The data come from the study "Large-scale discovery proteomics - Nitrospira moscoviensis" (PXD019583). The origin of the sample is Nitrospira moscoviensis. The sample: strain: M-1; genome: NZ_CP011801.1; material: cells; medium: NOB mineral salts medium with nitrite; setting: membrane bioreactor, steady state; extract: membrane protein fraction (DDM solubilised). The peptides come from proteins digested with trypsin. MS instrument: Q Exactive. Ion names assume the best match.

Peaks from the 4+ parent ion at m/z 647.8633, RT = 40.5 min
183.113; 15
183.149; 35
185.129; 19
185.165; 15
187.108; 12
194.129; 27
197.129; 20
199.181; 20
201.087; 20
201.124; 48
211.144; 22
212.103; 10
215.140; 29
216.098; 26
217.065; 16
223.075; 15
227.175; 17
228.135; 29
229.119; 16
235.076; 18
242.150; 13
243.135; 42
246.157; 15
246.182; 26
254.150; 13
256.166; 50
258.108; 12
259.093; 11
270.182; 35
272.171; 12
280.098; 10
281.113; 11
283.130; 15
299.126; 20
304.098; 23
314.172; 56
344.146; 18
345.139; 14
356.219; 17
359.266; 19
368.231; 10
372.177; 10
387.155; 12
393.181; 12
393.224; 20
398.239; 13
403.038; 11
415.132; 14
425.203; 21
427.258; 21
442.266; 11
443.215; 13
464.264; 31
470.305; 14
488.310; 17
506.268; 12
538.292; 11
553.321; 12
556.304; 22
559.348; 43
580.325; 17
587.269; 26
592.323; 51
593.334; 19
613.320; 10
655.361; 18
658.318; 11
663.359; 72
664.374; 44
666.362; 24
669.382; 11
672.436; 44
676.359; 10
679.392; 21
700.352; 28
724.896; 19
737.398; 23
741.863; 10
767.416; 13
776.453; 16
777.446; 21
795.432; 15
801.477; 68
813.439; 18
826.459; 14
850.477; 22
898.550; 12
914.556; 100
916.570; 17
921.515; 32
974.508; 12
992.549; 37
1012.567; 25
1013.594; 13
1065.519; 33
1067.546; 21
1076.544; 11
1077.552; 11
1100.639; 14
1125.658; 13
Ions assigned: {"b2-H2O": 183.113, "b2": 201.124, "y2": 246.182, "internal AIE": 314.172, "internal SQE": 345.139, "internal ELI": 356.219, "y3": 359.266, "internal EEL": 372.177, "internal QEE": 387.155, "internal LELA": 427.258, "internal KAIE": 442.266, "internal ELAE": 443.215, "y4-H2O": 470.305, "y4": 488.310, "y5": 559.348, "b5": 587.269, "y6": 672.436, "b6": 700.352, "b7-H2O": 795.432, "y7": 801.477, "b7": 813.439, "y8": 914.556, "b9": 1012.567, "b10": 1125.658}
Possible sequences: {"LSQEELIKAIESM[Oxidation]SVLELAELVK": "firm"}
Modified residues: oxidation on M13
Chemical formula: C114H198N26O39S
Mass error: +8.1 ppm
Share of listed intensity explained: 31%
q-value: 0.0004
Protein match: Multifunctional fusion protein (rplJL, A0A0K2G9H7)
Position in protein: 186-208
Measured neutral mass: 2587.424 Da